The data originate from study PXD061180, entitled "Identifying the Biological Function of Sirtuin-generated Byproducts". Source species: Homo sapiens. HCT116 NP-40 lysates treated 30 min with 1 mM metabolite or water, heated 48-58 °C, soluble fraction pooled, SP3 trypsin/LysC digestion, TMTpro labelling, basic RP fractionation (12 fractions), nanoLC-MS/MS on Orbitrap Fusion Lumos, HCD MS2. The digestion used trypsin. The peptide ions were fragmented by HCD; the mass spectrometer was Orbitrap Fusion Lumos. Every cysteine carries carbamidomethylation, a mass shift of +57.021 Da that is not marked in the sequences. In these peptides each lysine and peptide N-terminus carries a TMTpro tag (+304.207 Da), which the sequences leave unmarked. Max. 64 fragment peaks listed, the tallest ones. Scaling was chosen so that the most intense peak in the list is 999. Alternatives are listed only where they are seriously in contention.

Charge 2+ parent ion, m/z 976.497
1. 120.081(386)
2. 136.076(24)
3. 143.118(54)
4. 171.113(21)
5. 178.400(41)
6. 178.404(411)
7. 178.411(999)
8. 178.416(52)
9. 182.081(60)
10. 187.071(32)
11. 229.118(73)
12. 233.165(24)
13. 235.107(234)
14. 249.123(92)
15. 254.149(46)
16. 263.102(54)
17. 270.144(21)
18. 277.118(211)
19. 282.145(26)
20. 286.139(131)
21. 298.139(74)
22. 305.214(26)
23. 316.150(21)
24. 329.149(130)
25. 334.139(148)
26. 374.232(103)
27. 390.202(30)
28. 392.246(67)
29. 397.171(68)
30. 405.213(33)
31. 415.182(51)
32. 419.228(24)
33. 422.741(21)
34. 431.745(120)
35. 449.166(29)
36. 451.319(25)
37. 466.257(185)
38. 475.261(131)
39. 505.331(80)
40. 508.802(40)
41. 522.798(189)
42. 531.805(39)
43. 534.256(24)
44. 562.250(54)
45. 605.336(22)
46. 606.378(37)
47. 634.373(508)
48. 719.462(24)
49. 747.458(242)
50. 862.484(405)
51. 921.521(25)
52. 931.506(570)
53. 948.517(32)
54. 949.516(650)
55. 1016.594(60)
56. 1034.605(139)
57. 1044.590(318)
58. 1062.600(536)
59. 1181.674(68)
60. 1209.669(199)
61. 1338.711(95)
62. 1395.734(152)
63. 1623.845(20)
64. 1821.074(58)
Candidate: TLDLIDEAYGLDFY
Conf.: 0.55
Other candidates: TLDLDIEAYGLDFY (confidence 0.15)
The peaks leave doubt about the order of one residue pair.
Measured neutral mass: 1950.979 Da
Peaks accounted for (first sequence): {"182.081": "y(1)", "329.149": "y(2)", "634.373": "b(3)", "747.458": "b(4)", "1338.711": "b(9)", "1395.734": "b(10)", "1623.845": "b(12)", "606.378": "a(3)", "719.462": "a(4)", "120.081": "immonium F", "136.076": "immonium Y", "305.214": "whole tag"}